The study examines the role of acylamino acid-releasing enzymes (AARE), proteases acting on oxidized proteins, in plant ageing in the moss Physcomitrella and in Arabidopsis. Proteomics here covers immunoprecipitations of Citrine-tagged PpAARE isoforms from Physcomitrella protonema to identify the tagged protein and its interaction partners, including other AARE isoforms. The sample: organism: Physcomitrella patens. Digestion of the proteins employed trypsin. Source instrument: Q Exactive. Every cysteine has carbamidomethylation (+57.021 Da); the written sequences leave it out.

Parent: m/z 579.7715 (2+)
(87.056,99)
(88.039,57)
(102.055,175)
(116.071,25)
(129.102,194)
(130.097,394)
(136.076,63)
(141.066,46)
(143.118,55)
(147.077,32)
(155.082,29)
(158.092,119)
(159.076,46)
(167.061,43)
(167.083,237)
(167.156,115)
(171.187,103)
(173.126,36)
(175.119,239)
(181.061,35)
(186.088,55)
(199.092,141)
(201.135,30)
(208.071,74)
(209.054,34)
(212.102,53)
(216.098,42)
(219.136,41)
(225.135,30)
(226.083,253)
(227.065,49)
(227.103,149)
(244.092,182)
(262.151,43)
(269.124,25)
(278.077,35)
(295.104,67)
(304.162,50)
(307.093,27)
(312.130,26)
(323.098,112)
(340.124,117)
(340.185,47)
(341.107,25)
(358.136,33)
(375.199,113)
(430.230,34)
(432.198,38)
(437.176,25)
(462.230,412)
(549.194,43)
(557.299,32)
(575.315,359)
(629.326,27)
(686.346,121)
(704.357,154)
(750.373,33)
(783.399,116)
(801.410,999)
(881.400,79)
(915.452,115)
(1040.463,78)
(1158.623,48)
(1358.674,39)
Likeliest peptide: ENNPELSAER
Match probability: 99%
Modified residues: none
Chemical formula: C46H75N15O20
Monoisotopic mass: 1157.5313 Da
Bond coverage: 8 of 9
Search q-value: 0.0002
Neutral mass: 1157.528 Da
Order not shown by the fragments: E1-N2
What each peak is:
(87.056,99) "imm. N"
(88.039,57) "unassigned"
(102.055,175) "a1"
(116.071,25) "unassigned"
(129.102,194) "unassigned"
(130.097,394) "unassigned"
(136.076,63) "unassigned"
(141.066,46) "SA-H2O internal"
(143.118,55) "unassigned"
(147.077,32) "unassigned"
(155.082,29) "unassigned"
(158.092,119) "y1-NH3"
(159.076,46) "SA internal"
(167.061,43) "unassigned"
(167.083,237) "unassigned"
(167.156,115) "unassigned"
(171.187,103) "unassigned"
(173.126,36) "unassigned"
(175.119,239) "y1"
(181.061,35) "unassigned"
(186.088,55) "unassigned"
(199.092,141) "unassigned"
(201.135,30) "unassigned"
(208.071,74) "unassigned"
(209.054,34) "unassigned"
(212.102,53) "NP internal"
(216.098,42) "a2"
(219.136,41) "unassigned"
(225.135,30) "unassigned"
(226.083,253) "b2-H2O"
(227.065,49) "b2-NH3"
(227.103,149) "PE internal"
(244.092,182) "b2"
(262.151,43) "unassigned"
(269.124,25) "unassigned"
(278.077,35) "unassigned"
(295.104,67) "unassigned"
(304.162,50) "y2"
(307.093,27) "unassigned"
(312.130,26) "unassigned"
(323.098,112) "unassigned"
(340.124,117) "b3-H2O"
(340.185,47) "PEL internal"
(341.107,25) "b3-NH3"
(358.136,33) "b3"
(375.199,113) "y3"
(430.230,34) "unassigned"
(432.198,38) "unassigned"
(437.176,25) "b4-H2O"
(462.230,412) "y4"
(549.194,43) "unassigned"
(557.299,32) "y5-H2O"
(575.315,359) "y5"
(629.326,27) "unassigned"
(686.346,121) "y6-H2O"
(704.357,154) "y6"
(750.373,33) "unassigned"
(783.399,116) "y7-H2O"
(801.410,999) "y7"
(881.400,79) "unassigned"
(915.452,115) "y8"
(1040.463,78) "unassigned"
(1158.623,48) "unassigned"
(1358.674,39) "unassigned"